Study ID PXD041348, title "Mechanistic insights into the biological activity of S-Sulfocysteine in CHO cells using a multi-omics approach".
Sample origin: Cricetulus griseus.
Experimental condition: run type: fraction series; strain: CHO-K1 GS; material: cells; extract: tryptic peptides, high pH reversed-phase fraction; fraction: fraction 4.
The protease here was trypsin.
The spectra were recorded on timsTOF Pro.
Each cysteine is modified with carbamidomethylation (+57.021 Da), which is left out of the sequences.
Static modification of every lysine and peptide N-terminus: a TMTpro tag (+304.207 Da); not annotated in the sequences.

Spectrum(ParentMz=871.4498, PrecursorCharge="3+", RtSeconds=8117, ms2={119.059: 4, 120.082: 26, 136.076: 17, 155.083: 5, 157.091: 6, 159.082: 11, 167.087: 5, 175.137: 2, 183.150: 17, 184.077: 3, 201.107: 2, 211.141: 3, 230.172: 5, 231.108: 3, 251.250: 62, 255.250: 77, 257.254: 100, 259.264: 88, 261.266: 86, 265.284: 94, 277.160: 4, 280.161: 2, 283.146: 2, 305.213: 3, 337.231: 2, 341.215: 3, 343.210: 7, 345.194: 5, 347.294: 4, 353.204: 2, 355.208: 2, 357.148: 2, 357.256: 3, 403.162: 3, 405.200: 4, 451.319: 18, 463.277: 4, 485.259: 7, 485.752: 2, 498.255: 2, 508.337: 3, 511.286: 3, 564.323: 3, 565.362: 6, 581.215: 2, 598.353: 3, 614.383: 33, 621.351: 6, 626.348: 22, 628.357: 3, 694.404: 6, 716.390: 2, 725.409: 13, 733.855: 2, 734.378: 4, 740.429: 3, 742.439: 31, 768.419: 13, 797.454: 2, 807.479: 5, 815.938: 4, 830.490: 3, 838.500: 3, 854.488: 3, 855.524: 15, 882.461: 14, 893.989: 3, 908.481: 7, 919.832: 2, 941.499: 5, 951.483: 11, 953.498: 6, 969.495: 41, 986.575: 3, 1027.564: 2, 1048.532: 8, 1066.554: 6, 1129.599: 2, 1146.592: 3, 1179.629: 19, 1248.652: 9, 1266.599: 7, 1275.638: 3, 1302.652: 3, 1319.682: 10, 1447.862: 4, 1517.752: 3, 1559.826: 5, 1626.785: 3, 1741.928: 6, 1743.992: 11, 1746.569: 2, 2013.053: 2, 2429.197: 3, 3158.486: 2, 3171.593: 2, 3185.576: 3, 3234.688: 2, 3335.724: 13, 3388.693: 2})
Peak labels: 451.319: y1 +K, 614.383: y2 +Y, 742.439: y3 +Q, 855.524: y4 +L, 1146.592: y6 +CM, 1275.638: y7 +E, 621.351: b4, 768.419: b5 +F, 882.461: b6 +N, 969.495: b7 +S, 1066.554: b8 +P, 1179.629: b9 +L, 1626.785: b13, 725.409: y3-NH3, 838.500: y4-NH3, 951.483: b7-H2O, 1048.532: b8-H2O, 1248.652: b10-H2O, 1319.682: b11-H2O, 740.429: a5, 941.499: a7, 498.255: int(PLSAE), 120.082: imm. F, 136.076: imm. Y, 305.213: tag ion
Potential peptides: {"TASGFNSPLSAECMLQYK": "99%"}
PTMs: only the fixed ones
Formula: C102[13C]14H184N24[15N]4O35S2
Precursor error: +0.2 ppm
Bonds covered: 13 of 17
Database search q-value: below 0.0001
Measured neutral mass: 2611.328 Da